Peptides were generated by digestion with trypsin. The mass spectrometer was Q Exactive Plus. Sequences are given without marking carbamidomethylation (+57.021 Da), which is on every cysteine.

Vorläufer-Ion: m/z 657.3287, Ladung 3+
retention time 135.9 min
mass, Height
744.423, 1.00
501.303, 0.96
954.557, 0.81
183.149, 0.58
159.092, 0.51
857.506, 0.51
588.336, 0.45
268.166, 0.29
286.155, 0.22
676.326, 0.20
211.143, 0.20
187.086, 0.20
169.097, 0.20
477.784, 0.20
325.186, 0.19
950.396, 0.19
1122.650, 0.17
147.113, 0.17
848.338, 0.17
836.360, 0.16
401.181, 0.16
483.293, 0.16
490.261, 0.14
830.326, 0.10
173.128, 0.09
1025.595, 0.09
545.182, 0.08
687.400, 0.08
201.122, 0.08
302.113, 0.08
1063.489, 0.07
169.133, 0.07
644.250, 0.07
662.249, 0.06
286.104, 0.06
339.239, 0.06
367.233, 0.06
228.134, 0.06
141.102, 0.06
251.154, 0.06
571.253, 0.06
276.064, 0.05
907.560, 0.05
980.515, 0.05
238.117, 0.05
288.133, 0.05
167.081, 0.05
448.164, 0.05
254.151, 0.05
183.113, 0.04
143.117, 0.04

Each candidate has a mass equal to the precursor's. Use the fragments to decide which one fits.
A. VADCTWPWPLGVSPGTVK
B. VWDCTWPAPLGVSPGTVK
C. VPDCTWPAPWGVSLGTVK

Option B: VWDCTWPAPLGVSPGTVK.

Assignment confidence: strong
Interpreted peaks:
| m/z | ion |
|---|---|
| 744.423 | y8 |
| 501.303 | y5 |
| 954.557 | y10 |
| 183.149 | int(PL-CO) |
| 159.092 | W immonium |
| 857.506 | y9 |
| 588.336 | y6 |
| 268.166 | int(PLG) |
| 286.155 | b2 |
| 211.143 | int(PL) |
| 169.097 | int(PA) |
| 477.784 | y10²⁺ |
| 1122.650 | y12 |
| 147.113 | y1 |
| 848.338 | b6 |
| 401.181 | b3 |
| 483.293 | y5-H2O |
| 830.326 | b6-H2O |
| 173.128 | int(TV-CO) |
| 1025.595 | y11 |
| 687.400 | y7 |
| 201.122 | int(TV) |
| 302.113 | int(WD) |
| 644.250 | b5-H2O |
| 367.233 | int(PLGV) |
| 141.102 | int(PA-CO) |
| 251.154 | y5²⁺ |
| 276.064 | int(DC) |
| 288.133 | int(TW) |
| 448.164 | int(CTW) |
| 183.113 | int(TV-H2O) |